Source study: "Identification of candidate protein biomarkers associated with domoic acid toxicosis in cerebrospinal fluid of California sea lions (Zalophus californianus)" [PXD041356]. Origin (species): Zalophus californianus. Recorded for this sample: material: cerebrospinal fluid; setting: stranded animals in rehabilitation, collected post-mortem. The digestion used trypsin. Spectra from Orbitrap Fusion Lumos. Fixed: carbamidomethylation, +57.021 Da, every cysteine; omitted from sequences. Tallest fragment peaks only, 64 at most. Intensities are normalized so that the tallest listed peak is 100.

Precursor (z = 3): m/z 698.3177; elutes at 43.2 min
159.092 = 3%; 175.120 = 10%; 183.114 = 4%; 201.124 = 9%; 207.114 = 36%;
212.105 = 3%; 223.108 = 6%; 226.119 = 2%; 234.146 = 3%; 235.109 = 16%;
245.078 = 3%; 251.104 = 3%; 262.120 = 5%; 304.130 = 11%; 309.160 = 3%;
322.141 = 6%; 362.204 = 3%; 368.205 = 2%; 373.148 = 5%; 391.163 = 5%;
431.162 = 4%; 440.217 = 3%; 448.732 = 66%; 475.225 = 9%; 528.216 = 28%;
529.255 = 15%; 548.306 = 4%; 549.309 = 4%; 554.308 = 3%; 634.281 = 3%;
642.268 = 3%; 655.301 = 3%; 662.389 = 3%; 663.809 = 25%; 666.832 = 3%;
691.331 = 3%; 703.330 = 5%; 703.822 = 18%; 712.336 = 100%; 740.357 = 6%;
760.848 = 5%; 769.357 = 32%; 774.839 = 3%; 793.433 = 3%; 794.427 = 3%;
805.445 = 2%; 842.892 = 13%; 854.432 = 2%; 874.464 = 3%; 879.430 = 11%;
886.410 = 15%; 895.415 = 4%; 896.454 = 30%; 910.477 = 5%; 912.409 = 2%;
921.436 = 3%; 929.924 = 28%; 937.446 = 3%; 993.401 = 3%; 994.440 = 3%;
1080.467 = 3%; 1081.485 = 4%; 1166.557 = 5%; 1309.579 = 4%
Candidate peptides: {"AYSSFNPPMSDPNRPPCR": "near certain"}
PTMs: only the fixed ones
Molecular formula: C89H133N27O28S2
Calculated mass: 2091.9255 Da
Backbone bonds with an ion: 9 of 17
Protein match: Carboxypeptidase E (CPE, A0A6J2DH57)
Organism: Zalophus californianus
Order taken from the database: A1-Y2, P8-D11, P12-R14, P15-C17
Assigned peaks:
175.120 → y1
207.114 → a2
212.105 → int. NP
223.108 → int. YS-CO
235.109 → b2
251.104 → int. YS
262.120 → int. FN
304.130 → b3-H2O
309.160 → int. NPP
322.141 → b3
368.205 → int. PNR
391.163 → b4-H2O
431.162 → int. PMSD
440.217 → y7-NH3^2
448.732 → y7^2
528.216 → int. PPMSD
529.255 → y4
655.301 → y11-NH3^2
663.809 → y11^2
703.330 → y12-H2O^2
703.822 → y12-NH3^2
712.336 → y12^2
760.848 → y13-NH3^2
769.357 → y13^2
842.892 → y14^2
879.430 → y7-NH3
886.410 → y15^2
896.454 → y7
929.924 → y16^2
1081.485 → y9-NH3
1309.579 → y11-NH3